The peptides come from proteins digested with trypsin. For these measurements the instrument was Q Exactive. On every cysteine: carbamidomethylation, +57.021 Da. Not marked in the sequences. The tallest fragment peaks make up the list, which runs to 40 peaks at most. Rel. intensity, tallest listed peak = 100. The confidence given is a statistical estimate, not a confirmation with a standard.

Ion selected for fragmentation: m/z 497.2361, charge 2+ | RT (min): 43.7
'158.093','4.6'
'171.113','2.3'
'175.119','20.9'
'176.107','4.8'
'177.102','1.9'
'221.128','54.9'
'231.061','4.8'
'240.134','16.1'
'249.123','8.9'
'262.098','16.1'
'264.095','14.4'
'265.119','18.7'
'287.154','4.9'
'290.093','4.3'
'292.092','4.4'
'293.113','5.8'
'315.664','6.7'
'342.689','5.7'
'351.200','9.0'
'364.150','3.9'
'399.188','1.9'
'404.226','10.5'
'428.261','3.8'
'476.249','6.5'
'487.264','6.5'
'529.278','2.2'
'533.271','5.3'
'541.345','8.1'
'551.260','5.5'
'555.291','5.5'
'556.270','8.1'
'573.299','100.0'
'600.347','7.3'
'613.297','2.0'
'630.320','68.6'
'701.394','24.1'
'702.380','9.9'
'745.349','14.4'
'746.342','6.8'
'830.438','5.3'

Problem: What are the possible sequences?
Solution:
#1 TFDPETQR - very high, 99%

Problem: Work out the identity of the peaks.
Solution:
158.093,y1-17
175.119,y1
221.128,a2
249.123,b2
315.664,y5^2
364.150,b3
404.226,y3
533.271,y4
613.297,y5-17
630.320,y5
745.349,y6